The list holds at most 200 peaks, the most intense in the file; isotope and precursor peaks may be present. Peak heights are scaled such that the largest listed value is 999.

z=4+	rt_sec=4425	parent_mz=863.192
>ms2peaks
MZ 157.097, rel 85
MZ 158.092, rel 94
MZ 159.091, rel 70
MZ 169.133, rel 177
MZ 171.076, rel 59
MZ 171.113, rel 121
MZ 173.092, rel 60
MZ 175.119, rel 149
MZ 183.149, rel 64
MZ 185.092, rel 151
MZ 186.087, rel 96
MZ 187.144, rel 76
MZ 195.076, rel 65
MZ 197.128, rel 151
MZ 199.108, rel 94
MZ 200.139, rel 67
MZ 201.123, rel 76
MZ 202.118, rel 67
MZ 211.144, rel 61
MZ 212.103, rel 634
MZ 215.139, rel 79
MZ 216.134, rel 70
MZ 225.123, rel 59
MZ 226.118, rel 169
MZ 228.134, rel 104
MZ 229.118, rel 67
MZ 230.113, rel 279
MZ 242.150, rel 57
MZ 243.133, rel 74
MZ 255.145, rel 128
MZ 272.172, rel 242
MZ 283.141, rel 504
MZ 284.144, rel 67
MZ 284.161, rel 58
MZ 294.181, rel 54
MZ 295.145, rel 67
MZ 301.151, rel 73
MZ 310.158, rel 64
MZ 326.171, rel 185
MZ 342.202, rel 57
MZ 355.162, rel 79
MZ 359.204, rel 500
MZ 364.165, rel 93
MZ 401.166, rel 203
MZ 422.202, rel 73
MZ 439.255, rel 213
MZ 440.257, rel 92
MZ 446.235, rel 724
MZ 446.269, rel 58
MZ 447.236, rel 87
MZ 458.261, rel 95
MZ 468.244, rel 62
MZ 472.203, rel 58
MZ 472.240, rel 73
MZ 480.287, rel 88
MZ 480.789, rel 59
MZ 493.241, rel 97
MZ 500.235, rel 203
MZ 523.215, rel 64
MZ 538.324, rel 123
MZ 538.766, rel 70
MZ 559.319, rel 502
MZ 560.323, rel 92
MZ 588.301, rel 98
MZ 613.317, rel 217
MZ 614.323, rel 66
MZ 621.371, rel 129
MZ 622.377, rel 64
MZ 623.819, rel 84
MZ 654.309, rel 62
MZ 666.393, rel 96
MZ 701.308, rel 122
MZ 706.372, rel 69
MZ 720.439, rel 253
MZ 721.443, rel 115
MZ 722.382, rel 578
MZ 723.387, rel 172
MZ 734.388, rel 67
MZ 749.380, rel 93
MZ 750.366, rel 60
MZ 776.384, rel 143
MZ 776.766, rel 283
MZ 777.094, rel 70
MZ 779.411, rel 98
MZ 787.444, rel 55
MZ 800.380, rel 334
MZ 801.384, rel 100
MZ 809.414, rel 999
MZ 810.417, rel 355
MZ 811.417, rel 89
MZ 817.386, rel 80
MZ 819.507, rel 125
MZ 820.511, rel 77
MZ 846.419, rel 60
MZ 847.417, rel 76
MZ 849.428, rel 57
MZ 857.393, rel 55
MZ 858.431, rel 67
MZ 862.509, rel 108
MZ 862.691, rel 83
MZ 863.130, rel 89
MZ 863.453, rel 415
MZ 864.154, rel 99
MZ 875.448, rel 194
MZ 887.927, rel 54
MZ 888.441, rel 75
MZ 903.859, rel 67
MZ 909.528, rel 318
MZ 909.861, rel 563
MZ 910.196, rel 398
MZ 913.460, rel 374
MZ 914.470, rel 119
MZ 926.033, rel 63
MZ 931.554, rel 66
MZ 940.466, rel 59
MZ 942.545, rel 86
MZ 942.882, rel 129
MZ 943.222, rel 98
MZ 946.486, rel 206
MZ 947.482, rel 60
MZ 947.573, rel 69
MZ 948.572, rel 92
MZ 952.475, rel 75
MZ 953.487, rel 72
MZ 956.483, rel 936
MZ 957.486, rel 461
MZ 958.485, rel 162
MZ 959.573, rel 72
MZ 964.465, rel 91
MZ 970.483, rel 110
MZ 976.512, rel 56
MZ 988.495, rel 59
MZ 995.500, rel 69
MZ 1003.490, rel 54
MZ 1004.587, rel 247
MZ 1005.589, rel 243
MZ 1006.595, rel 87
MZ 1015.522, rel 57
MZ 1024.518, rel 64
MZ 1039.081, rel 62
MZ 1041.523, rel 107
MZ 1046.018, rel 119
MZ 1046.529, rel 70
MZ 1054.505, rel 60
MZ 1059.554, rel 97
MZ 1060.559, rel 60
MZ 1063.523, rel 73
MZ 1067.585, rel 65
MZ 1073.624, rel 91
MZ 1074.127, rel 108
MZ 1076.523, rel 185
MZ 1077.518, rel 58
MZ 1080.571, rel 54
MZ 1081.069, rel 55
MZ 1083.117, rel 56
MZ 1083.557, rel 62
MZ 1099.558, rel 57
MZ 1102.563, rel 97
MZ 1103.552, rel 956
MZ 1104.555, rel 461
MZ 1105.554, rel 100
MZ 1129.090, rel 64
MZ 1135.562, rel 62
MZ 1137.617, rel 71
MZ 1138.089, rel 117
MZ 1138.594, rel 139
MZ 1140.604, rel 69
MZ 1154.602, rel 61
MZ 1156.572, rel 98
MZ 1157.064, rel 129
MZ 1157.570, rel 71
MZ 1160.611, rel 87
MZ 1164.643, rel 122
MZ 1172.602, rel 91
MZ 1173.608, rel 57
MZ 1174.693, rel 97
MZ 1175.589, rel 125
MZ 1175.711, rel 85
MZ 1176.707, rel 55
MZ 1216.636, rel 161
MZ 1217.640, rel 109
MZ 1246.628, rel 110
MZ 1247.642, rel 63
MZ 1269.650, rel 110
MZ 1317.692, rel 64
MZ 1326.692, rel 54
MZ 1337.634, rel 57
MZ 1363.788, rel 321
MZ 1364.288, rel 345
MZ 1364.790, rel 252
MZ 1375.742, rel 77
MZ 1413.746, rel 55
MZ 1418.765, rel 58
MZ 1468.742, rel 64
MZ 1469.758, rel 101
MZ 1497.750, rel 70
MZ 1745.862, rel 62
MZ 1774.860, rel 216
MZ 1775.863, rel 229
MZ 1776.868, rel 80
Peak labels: 157.097 -> SP-CO internal; 158.092 -> y1-NH3+; 171.113 -> VA internal; 173.092 -> TA internal; 175.119 -> y1+; 185.092 -> SP internal; 187.144 -> LT-CO internal; 197.128 -> LT-H2O internal; 199.108 -> PT internal; 201.123 -> LS internal; 202.118 -> a2+; 212.103 -> b2-H2O+; 215.139 -> LT internal; 216.134 -> SK internal; 230.113 -> b2+; 255.145 -> y2-NH3+; 272.172 -> y2+; 283.141 -> b3-H2O+; 284.144 -> b3-H2O+ iso1; 295.145 -> FF internal; 301.151 -> b3+; 359.204 -> y3+; 401.166 -> PTSD internal; 446.235 -> y4+; 447.236 -> y4+ iso1; 500.235 -> PTSDV internal; 559.319 -> y5+; 560.323 -> y5+ iso1; 613.317 -> PTSDVL internal; 614.323 -> PTSDVL internal iso1; 701.308 -> b7+; 722.382 -> y6+; 723.387 -> y6+ iso1; 800.380 -> b8+; 801.384 -> b8+ iso1; 809.414 -> y7+; 810.417 -> y7+ iso1; 811.417 -> y7+ iso2; 887.927 -> y16++; 913.460 -> b9+; 914.470 -> b9+ iso1; 956.483 -> y8+; 957.486 -> y8+ iso1; 958.485 -> y8+ iso2; 995.500 -> y18++; 1046.018 -> y19++; 1046.529 -> y19++ iso1; 1076.523 -> b10+; 1077.518 -> b10+ iso1; 1102.563 -> y20++; 1103.552 -> y9+; 1104.555 -> y9+ iso1; 1105.554 -> y9+ iso2; 1138.089 -> y21++; 1138.594 -> y21++ iso1; 1175.589 -> b11+; 1216.636 -> y10+; 1217.640 -> y10+ iso1; 1246.628 -> b12+; 1247.642 -> b12+ iso1; 1317.692 -> y11+; 1774.860 -> y16+; 1775.863 -> y16+ iso1; 1776.868 -> y16+ iso2
What it could be:
1. [Carbamidomethyl]-ATAPTSDVLYVALTSKPDGTSTLFFSYLSSPR: more likely than not

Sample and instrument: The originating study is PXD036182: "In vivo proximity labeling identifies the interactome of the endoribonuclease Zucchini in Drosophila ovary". The sample analysed here came from Drosophila melanogaster. Sample conditions: material: ovary; genotype: transgenic Zucchini-TurboID; treatment: bait: Zucchini-TurboID; extract: streptavidin-enriched biotinylated peptides. Proteins were cut into peptides with trypsin. Run on Orbitrap Eclipse, fragmented with HCD.